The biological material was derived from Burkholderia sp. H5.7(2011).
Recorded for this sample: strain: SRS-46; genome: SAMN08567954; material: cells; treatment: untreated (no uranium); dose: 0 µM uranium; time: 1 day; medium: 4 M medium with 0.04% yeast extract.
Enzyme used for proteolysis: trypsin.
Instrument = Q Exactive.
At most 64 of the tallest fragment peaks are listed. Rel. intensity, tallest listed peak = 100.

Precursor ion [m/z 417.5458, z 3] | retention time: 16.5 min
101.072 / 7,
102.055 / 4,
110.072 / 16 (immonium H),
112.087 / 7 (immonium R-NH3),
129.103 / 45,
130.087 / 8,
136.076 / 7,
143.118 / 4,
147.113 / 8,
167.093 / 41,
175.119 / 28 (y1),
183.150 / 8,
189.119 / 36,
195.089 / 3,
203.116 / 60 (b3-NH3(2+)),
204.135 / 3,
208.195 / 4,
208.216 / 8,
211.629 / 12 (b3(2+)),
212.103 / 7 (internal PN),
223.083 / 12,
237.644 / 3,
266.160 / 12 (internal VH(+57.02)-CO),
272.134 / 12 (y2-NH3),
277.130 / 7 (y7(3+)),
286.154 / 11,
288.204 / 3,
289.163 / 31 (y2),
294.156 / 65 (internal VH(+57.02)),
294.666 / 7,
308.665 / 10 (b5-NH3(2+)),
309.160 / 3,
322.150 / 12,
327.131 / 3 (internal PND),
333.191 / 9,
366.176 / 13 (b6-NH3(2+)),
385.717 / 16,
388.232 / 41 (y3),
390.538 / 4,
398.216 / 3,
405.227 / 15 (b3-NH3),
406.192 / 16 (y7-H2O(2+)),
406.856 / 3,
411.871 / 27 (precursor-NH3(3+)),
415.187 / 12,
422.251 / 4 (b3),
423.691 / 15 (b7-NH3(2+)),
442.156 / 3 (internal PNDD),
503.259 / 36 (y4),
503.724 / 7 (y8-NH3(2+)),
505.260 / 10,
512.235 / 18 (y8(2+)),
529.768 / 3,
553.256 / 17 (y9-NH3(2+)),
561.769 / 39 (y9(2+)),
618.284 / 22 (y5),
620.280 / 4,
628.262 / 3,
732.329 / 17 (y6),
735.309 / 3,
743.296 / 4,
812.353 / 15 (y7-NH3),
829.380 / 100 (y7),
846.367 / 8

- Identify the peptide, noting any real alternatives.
  1. KVH(+57.02)PNDDVNR: 90%